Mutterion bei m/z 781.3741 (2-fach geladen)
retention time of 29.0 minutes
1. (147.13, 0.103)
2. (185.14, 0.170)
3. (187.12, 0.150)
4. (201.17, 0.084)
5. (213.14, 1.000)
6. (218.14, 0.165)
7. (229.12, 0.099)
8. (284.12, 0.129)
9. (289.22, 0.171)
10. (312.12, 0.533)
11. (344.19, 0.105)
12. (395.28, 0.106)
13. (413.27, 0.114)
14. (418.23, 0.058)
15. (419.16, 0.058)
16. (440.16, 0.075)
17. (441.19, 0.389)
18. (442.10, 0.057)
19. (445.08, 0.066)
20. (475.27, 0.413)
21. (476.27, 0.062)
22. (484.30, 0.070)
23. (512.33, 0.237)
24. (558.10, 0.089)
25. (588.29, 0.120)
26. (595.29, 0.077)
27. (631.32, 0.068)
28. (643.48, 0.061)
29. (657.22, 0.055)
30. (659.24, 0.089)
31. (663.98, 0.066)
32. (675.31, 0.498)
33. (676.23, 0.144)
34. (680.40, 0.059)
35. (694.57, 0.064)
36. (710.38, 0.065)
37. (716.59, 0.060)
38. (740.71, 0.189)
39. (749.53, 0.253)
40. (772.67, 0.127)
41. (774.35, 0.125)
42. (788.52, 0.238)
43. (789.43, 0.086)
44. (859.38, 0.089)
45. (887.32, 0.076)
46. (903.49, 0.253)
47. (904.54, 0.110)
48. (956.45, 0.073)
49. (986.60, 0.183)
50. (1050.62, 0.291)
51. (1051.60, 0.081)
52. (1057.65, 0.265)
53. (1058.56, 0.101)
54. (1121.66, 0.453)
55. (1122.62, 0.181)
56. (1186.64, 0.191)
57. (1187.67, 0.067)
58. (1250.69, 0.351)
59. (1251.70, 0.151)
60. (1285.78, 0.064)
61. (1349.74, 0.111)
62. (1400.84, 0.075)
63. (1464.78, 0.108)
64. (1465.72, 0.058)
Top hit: PDVEAM(+15.99)DISIGEAAK (near certain)
Calculated monoisotopic mass: 1560.7341 Da
Precursor mass error: -0.3 ppm
Intensity explained: 74%
Cleavages seen: 14 of 14
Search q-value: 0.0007
Species: Ruminiclostridium cellulolyticum
Marked peaks: y1 = 147.13, a2 = 185.14, y2-NH3 = 201.17, b2 = 213.14, y2 = 218.14, a3 = 284.12, y3 = 289.22, b3 = 312.12, a4 = 413.27, y4 = 418.23, b4 = 441.19, b4 iso1 = 442.10, y5 = 475.27, y5 iso1 = 476.27, a5 = 484.30, b5 = 512.33, y6 = 588.29, a6 = 631.32, b6 = 659.24, y7 = 675.31, y7 iso1 = 676.23, precursor-H2O^2 = 772.67, b7 = 774.35, y8 = 788.52, y8 iso1 = 789.43, a8 = 859.38, b8 = 887.32, y9 = 903.49, y9 iso1 = 904.54, b9-H2O = 956.45, y10 = 1050.62, y10 iso1 = 1051.60, y11 = 1121.66, y11 iso1 = 1122.62, y12 = 1250.69, y12 iso1 = 1251.70, y13 = 1349.74, y14 = 1464.78, y14 iso1 = 1465.72

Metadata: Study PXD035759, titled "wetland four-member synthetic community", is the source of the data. Experimental condition: organism: Ruminiclostridium cellulolyticum + Desulfovibrio vulgaris + Methanospirillum hungatei + Methanosaeta concilii; strain: H10 + Hildenborough + JF-1 + GP6; material: cells (quad-culture cell pellet); medium: modified VM medium with 10 g/L cellulose. Digest: trypsin. Tandem mass spectra were obtained on LTQ Orbitrap Elite by means of HCD fragmentation. Fragment masses are of low resolution, good to about 0.5 m/z.